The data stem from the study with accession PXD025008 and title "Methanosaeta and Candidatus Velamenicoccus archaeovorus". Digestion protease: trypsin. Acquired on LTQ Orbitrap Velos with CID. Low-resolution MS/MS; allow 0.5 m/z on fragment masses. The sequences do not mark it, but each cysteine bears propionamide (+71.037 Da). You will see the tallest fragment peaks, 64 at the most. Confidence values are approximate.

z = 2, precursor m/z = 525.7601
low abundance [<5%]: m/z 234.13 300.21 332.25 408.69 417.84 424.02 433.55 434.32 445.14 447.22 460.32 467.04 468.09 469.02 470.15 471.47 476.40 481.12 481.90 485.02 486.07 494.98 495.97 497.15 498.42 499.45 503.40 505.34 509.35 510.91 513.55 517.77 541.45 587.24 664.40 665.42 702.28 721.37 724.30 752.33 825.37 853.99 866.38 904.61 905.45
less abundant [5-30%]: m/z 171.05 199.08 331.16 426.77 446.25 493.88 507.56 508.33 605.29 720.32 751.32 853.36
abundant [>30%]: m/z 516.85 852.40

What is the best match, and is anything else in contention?
VVTSM[+15.9949]ADPSK
Estimated probability: 99%

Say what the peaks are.
- y_3, 331.16
- y_4, 446.25
- y_6, 664.40
- y_7, 751.32
- y_8, 852.40
- y_8²⁺, 426.77
- y_9²⁺, 476.40
- b_2, 199.08
- b_3, 300.21
- b_6, 605.29
- b_7, 720.32
- y_8-H2O²⁺, 417.84
- b_7-H2O, 702.28
- a_2, 171.05
- precursor-H2O²⁺, 516.85
- y_4 M+1, 447.22
- y_6 M+1, 665.42
- b_7 M+1, 721.37
- y_7 M+1, 752.33
- y_8 M+1, 853.36

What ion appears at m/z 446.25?
Peak m/z 446.25 -> y_4: the last 4 residues (DPSK), charge 1+.

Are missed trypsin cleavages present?
No missed sites.